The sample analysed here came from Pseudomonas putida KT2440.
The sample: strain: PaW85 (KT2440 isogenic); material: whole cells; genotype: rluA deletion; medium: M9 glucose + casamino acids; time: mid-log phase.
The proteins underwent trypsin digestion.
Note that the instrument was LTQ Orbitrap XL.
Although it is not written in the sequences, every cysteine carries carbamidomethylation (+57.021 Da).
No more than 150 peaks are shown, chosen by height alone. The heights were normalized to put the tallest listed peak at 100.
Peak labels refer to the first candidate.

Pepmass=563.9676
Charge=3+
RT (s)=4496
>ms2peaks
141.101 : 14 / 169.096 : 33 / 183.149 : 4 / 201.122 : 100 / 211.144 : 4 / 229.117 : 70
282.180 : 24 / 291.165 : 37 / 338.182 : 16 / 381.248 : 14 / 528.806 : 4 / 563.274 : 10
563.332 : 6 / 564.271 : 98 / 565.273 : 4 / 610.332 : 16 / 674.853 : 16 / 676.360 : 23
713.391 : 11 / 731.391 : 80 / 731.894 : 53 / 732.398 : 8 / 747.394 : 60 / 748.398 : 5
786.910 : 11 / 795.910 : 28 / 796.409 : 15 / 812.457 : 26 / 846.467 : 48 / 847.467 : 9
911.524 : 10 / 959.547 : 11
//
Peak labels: 291.165 -> y3, 713.391 -> y7, 812.457 -> y8, 911.524 -> y9, 610.332 -> y12^2, 674.853 -> y13^2, 731.391 -> y14^2, 795.910 -> y15^2, 229.117 -> b2, 786.910 -> y15-18^2, 201.122 -> a2, 338.182 -> HIS internal, 731.894 -> y14^2 iso1, 732.398 -> y14^2 iso2, 796.409 -> y15^2 iso1
ID: VELENGHVVTAHISGK
Assignment confidence: 99%
Not ruled out: nothing close
Molecular formula: C73H120N22O24
Intensity explained: 57%
Bonds covered: 8 of 15
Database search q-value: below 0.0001
Neutral mass: 1688.881 Da
Residues whose order the peaks leave open: N5-H7, T10-I13, S14-K16